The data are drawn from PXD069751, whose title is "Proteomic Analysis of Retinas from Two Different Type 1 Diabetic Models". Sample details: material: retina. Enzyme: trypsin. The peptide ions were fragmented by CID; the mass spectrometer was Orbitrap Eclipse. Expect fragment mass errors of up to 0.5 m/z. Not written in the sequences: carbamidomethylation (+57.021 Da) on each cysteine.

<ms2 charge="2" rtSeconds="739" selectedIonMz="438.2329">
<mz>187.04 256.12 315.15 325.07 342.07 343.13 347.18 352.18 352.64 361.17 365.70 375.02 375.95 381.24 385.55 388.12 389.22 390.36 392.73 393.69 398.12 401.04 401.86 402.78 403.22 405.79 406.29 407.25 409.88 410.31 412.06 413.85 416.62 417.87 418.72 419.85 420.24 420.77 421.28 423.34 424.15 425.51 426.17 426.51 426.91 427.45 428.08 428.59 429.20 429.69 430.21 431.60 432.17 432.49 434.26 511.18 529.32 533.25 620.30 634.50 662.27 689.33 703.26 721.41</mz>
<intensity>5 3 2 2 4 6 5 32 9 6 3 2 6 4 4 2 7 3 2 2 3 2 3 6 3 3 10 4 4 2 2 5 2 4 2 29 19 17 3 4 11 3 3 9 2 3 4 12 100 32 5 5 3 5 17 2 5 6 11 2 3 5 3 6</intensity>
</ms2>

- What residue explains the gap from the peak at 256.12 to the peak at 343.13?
  The separation is 87.01, consistent with serine (S) at residue mass 87.03.

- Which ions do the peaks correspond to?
  347.18 [y3 +ATR], 434.26 [y4 +S], 533.25 [y5 +V], 620.30 [y6 +S], 721.41 [y7 +T], 256.12 [b3 +GPT], 343.13 [b4 +S], 529.32 [b6 +VS], 352.18 [y7-H2O²⁺], 424.15 [b5-H2O], 511.18 [b6-H2O], 429.20 [prec-H2O²⁺]

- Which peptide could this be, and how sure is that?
  GPTSVSATR, probability 99%

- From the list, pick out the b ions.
  b3, b4 and b6.

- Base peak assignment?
  The peak at m/z 429.20 belongs to prec-H2O²⁺, i.e. the whole peptide after loss of water.

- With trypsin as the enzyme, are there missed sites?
  Zero missed sites.